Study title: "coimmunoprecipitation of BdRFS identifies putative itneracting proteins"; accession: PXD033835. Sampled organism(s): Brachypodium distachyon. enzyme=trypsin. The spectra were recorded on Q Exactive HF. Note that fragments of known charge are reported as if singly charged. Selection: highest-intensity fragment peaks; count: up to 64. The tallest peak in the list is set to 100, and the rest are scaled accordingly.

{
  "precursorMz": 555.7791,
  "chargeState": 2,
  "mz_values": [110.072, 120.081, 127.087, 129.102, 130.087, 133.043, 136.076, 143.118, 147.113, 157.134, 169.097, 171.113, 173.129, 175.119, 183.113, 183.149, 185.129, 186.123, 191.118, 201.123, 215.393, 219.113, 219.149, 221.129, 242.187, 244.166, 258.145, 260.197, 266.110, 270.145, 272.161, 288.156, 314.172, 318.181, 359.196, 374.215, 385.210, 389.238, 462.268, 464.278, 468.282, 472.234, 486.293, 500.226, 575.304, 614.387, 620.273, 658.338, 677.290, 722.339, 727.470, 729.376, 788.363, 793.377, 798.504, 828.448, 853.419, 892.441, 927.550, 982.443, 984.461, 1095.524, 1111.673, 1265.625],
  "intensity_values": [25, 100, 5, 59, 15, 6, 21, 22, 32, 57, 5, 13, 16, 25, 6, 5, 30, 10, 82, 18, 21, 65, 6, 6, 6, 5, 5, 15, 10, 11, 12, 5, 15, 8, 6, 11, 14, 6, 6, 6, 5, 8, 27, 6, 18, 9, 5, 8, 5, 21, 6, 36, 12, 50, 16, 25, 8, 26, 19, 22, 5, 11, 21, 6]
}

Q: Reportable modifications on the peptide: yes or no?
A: Yes, the following: oxidation on M5.

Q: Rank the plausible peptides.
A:
#1 AFVAM(ox)GELEK (99%)

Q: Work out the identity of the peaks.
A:
- y1, 147.113
- y3, 389.238
- y5, 575.304
- y5^2+, 288.156
- y6, 722.339
- y7, 793.377
- y8, 892.441
- b2, 219.113
- b3, 318.181
- y1-18, 129.102
- y1-17, 130.087
- y2-18, 258.145
- y6-64, 658.338
- y7-64, 729.376
- y8-64, 828.448
- a2, 191.118
- immonium F, 120.081

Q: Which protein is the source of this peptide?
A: Glucose-6-phosphate isomerase (LOC100828035, I1IQV5), residues 126 to 135.

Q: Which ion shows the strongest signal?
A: Ion: immonium F. m/z: 120.081. Corresponds to the immonium ion of phenylalanine.

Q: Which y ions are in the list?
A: y1, y3, y5, y6, y7 and y8.

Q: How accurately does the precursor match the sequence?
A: m/z (calc) = 555.7786; error = +0.9 ppm.